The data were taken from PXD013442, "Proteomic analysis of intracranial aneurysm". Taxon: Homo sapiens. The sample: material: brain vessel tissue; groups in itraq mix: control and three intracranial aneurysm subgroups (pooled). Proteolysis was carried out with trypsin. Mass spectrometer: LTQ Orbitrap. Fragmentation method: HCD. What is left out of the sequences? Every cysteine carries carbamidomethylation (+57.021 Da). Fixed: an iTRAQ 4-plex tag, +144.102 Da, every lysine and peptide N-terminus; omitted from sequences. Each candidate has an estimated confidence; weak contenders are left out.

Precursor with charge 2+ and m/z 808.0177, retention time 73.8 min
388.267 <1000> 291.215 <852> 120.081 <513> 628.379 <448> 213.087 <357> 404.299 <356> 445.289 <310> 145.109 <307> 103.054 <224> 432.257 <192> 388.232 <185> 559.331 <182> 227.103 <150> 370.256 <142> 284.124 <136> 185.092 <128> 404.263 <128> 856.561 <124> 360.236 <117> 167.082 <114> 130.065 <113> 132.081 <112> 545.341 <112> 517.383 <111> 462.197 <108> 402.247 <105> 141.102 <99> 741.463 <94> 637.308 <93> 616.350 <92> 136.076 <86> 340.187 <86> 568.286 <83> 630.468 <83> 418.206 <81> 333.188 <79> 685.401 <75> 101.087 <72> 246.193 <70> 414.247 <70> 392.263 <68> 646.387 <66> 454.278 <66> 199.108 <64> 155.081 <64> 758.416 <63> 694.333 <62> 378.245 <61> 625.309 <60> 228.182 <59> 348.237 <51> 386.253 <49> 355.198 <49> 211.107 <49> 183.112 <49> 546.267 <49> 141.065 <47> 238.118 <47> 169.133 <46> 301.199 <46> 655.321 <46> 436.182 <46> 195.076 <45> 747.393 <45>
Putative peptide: STVLTIPEIIIK (99%)
Mods: only the fixed ones
Chemical formula: C70[13C]6H135N15[15N]2O20
Monoisotopic mass: 1614.0211 Da
Precursor error: -0.2 ppm
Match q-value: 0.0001
Species: Homo sapiens
Peak annotations: 145.109 (intact tag), 291.215 (y1), 333.188 (b2), 340.187 (internal IPE), 404.263 (a3), 404.299 (y2), 414.247 (b3-H2O), 432.257 (b3), 517.383 (y3), 545.341 (b4), 628.379 (b5-H2O), 630.468 (y4), 646.387 (b5), 741.463 (b6-H2O), 856.561 (y6)